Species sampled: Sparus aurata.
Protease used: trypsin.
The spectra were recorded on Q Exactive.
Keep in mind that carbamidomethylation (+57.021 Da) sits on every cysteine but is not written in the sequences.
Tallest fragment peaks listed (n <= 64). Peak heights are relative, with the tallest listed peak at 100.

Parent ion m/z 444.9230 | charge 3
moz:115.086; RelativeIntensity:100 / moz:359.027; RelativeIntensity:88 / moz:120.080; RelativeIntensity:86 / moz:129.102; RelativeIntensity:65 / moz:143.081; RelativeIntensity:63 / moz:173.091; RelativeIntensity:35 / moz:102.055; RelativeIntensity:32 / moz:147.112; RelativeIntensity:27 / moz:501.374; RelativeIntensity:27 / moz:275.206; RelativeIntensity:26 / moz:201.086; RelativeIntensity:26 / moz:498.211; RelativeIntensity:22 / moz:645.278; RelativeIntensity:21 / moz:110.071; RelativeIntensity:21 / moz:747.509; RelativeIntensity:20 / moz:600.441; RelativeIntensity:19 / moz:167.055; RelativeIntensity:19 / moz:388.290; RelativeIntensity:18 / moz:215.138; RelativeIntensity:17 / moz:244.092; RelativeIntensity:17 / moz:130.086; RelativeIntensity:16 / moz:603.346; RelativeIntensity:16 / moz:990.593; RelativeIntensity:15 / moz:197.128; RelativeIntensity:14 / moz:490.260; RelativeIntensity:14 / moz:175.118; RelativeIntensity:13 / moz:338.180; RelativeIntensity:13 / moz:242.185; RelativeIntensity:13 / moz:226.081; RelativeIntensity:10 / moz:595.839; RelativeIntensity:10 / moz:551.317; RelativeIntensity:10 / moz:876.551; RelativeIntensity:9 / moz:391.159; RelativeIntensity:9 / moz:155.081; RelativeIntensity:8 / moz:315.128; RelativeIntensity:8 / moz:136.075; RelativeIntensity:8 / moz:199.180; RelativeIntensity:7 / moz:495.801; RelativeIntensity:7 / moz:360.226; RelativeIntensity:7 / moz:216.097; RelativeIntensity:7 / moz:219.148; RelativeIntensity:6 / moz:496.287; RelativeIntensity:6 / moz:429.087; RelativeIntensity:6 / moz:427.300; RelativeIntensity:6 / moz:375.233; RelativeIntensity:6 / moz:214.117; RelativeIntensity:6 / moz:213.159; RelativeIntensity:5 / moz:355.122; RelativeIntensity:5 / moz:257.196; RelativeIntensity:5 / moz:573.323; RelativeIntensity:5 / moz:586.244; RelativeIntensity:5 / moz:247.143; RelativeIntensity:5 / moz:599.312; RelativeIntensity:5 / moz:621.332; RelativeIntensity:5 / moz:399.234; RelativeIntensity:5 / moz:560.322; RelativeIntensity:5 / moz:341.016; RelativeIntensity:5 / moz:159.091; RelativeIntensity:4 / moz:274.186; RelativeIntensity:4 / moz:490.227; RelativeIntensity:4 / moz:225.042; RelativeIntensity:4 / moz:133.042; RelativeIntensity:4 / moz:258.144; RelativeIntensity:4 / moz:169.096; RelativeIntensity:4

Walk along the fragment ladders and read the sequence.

Precursor m/z 444.9230 at 3+ works out to 1331.747 Da neutral mass.

y ladder from the C-terminus, baseline water + proton = 19.018:
y1 147.112: +128.094 = K
y2 275.206: +128.094 = K
y3 388.290: +113.084 = L/I
y4 501.374: +113.084 = L/I
y5 600.441: +99.067 = V
y6 747.509: +147.068 = F
y7 876.551: +129.042 = E
y8 990.593: +114.042 = N
Spacing between the final y ion and MH+: 342.16 = possibly R + W

b series | from N-terminus | start H+ (1.007):
b2 143.081: +142.074 = maybe A + A
b3 214.117: +71.036 = A
b? 586.244: +372.127 = an unread stretch

From b 214.117, y 990.593 and the neutral mass: 129.05 = E

The steps fix (142.074 Da)AENEFVLLKK, where a mass stands for residues that they leave open. L = Leu or Ile.

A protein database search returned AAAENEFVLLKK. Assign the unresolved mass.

AA weighs 142.074, for the gap of 142.074.
Calculated mass 1331.745 Da; observed 1331.747 Da.

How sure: 0.99
Assigned peaks: 102.06 -> immonium E | 115.09 -> a2+ | 120.08 -> immonium F | 129.10 -> y1-H2O+ | 130.09 -> y1-NH3+ | 143.08 -> b2+ | 147.11 -> y1+ | 173.09 -> AE-CO internal | 201.09 -> AE internal | 213.16 -> VL internal | 214.12 -> b3+ | 216.10 -> EN-CO internal | 219.15 -> FV-CO internal | 226.08 -> EN-H2O internal | 242.19 -> LK internal | 244.09 -> EN internal | 247.14 -> FV internal | 257.20 -> y2-H2O+ | 275.21 -> y2+ | 315.13 -> AEN internal | 360.23 -> FVL internal | 388.29 -> y3+ | 391.16 -> NEF internal | 490.23 -> NEFV internal | 495.80 -> y8++ | 501.37 -> y4+ | 551.32 -> y9-H2O++ | 560.32 -> y9++ | 586.24 -> b6+ | 595.84 -> y10++ | 600.44 -> y5+ | 747.51 -> y6+ | 876.55 -> y7+ | 990.59 -> y8+